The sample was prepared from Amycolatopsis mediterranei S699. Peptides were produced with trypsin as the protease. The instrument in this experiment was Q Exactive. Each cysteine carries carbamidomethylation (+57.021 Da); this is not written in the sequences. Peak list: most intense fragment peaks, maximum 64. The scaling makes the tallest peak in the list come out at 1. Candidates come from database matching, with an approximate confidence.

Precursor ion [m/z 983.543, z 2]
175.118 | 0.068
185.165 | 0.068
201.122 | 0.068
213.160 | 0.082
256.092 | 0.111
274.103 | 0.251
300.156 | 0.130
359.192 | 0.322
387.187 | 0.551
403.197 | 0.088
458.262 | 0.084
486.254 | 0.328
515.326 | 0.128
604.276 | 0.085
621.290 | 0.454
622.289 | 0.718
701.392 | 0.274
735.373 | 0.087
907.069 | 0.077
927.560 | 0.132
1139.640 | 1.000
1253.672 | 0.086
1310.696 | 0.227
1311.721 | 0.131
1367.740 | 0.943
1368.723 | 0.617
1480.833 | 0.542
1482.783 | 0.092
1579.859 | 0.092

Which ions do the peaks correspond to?
y1 175.12
IV-CO internal 185.17
IV internal 213.16
b3-H2O 256.09
b3 274.10
IAD internal 300.16
a4 359.19
b4 387.19
a5 458.26
b5 486.25
y4 515.33
y6 701.39
y8 927.56
y10 1139.64
y11 1253.67
y12 1310.70
y13 1367.74
y14 1480.83
y15 1579.86

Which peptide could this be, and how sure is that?
GTDIVLGGNPDLIADQVLR [very likely, 90%]

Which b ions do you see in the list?
b3, b4 and b5.

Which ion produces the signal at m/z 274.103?
The peak at m/z 274.103 is assigned to b3, which represents the first 3 residues (GTD), charge 1+.

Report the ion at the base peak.
Ion: y10. m/z: 1139.640. Corresponds to the last 10 residues (PDLIADQVLR), charge 1+.

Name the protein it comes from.
Protein translocase subunit SecA (secA, A0A9R0UD92), residues 509 to 527.